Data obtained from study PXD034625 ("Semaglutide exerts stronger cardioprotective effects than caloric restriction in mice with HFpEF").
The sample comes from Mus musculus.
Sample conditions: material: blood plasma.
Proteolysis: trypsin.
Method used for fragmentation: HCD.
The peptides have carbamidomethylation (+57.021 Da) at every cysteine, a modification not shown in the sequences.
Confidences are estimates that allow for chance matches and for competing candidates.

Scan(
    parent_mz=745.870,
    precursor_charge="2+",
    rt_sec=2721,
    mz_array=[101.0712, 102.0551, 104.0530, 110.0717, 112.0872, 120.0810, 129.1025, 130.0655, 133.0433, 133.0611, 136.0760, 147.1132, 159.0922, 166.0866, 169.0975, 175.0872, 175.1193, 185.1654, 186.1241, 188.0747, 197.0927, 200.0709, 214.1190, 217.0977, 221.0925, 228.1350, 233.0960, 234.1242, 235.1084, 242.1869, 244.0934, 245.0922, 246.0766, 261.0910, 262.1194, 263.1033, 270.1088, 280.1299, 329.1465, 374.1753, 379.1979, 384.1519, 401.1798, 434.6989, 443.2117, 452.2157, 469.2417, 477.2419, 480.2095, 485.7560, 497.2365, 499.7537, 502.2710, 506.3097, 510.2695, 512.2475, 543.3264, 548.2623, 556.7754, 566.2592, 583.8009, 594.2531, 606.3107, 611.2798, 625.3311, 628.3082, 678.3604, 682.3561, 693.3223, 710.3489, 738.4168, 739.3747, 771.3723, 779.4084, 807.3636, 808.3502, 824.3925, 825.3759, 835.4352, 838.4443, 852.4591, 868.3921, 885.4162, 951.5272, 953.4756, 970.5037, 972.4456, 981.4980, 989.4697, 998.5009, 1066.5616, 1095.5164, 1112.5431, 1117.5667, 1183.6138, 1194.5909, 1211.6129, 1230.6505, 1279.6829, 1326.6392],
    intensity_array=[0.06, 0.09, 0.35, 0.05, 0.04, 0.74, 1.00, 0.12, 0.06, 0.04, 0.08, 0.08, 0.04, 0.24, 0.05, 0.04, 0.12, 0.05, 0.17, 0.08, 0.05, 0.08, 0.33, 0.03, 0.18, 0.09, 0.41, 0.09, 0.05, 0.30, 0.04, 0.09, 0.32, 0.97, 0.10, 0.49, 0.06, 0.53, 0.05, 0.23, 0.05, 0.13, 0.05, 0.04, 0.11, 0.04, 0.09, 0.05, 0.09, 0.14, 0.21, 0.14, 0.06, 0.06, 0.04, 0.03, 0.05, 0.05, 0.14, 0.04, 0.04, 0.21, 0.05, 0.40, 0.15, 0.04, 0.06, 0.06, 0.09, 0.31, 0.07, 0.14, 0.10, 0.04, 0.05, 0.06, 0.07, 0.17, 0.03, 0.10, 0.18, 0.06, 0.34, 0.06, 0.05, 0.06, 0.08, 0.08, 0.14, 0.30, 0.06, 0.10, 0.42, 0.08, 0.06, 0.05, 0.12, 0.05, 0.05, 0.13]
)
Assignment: MELKPGDNLNVNF (99%)
Molecular formula: C65H103N17O21S
Intensity explained: 59%
Bond coverage: 9 of 12
Protein match: Complement C3 (C3, P01027)
Protein positions: 463-475
Precursor neutral mass: 1489.725 Da
Specificity: one end was not made by the enzyme
Peak labels: 102.0551 = immonium E, 104.0530 = immonium M, 120.0810 = immonium F, 166.0866 = y1, 186.1241 = int. NV-CO, 214.1190 = int. NV, 228.1350 = int. NL, 233.0960 = a2, 242.1869 = int. LK, 261.0910 = b2, 262.1194 = y2-H2O, 263.1033 = y2-NH3, 270.1088 = int. PGD, 280.1299 = y2, 374.1753 = b3, 379.1979 = y3, 384.1519 = int. PGDN, 434.6989 = b8-NH3^2, 443.2117 = b8^2, 497.2365 = int. PGDNL, 499.7537 = b9^2, 502.2710 = b4, 548.2623 = b10-NH3^2, 556.7754 = b10^2, 606.3107 = b11^2, 611.2798 = int. PGDNLN, 771.3723 = b7, 868.3921 = b8-NH3, 885.4162 = b8, 970.5037 = a9, 972.4456 = y9-NH3, 989.4697 = y9, 998.5009 = b9, 1095.5164 = b10-NH3, 1112.5431 = b10, 1117.5667 = y10, 1183.6138 = a11, 1194.5909 = b11-NH3, 1211.6129 = b11, 1230.6505 = y11